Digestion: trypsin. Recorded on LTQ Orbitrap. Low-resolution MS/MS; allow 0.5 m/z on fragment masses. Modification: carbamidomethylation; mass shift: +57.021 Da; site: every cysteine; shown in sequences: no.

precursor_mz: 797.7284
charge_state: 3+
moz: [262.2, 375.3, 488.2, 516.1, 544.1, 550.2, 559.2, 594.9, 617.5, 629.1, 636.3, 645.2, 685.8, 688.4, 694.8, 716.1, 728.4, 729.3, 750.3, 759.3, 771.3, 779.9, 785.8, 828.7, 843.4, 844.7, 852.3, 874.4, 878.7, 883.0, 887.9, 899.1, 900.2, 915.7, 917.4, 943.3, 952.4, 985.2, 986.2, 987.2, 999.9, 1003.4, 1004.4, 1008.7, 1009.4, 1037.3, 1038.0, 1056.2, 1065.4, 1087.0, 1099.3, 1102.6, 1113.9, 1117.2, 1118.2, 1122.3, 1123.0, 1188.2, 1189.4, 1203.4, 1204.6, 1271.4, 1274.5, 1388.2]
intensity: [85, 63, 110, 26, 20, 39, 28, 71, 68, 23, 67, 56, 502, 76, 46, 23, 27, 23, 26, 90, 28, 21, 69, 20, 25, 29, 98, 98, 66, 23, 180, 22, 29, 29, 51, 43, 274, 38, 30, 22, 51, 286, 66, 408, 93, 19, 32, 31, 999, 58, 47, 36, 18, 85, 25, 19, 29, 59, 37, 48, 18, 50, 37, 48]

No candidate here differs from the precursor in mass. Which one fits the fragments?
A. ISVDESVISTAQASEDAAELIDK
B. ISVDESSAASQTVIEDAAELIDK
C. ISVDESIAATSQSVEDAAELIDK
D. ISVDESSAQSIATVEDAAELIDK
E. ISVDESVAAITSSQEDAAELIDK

ISVDESSAQSIATVEDAAELIDK, option D.

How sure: 99%
Peak assignments: 262.2 is y2 | 375.3 is y3 | 488.2 is y4 | 544.1 is b5 | 559.2 is b11^2+ | 594.9 is b12^2+ | 617.5 is y5 | 645.2 is b13^2+ | 688.4 is y6 | 759.3 is y7 or b15^2+ | 771.3 is b8-H2O | 852.3 is b17^2+ | 874.4 is y8 | 887.9 is b18^2+ | 917.4 is b9 | 952.4 is b19^2+ | 1003.4 is y9 | 1008.7 is b20^2+ | 1065.4 is b21^2+ | 1102.6 is y10 | 1123.0 is b22^2+ | 1274.5 is y12